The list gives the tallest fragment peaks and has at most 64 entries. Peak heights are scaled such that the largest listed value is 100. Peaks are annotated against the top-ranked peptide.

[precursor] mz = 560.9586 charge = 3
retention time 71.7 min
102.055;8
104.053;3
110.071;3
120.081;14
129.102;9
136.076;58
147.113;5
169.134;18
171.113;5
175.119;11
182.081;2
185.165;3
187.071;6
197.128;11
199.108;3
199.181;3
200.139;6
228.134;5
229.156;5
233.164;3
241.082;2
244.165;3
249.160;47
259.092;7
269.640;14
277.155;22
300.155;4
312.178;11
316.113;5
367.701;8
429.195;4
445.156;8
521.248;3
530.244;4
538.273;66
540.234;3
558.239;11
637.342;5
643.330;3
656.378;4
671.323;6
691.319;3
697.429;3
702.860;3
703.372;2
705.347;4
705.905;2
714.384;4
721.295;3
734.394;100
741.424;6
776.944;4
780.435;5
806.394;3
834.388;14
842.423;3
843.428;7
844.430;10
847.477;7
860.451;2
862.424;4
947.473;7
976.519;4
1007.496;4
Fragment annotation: 102.055 = immonium E | 110.071 = immonium H | 136.076 = immonium Y | 169.134 = internal PV-CO | 171.113 = internal LG | 175.119 = y1 | 187.071 = internal GE | 197.128 = internal PV | 241.082 = internal EE-H2O | 249.160 = a2 | 259.092 = internal EE | 269.640 = y4²⁺ | 277.155 = b2 | 300.155 = internal LGE | 312.178 = y2 | 316.113 = internal GEE | 367.701 = y6²⁺ | 429.195 = internal LGEE | 445.156 = internal GEEE | 521.248 = y4-NH3 | 538.273 = y4 | 637.342 = y5 | 702.860 = y12²⁺ | 705.347 = b6 | 734.394 = y6 | 806.394 = a7 | 834.388 = b7 | 847.477 = y7 | 947.473 = b8 | 976.519 = y8
Rank 1: YLLGEEEIPVPEHR (0.99)
Modifications: none; Formula: C76H117N19O24; Monoisotopic mass: 1679.8519 Da; Precursor mass error: +1.2 ppm; Share of listed intensity explained: 75%; Bonds covered: 8 of 13; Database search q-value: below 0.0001; Precursor neutral mass: 1679.854 Da; Residues whose order the peaks leave open: Y1-L2, L3-E6, P11-E12

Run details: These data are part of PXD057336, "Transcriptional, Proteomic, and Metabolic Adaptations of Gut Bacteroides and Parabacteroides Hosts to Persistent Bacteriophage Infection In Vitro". Peptides were generated by digestion with trypsin. The spectra come from Orbitrap Exploris 480, and fragmentation was by HCD.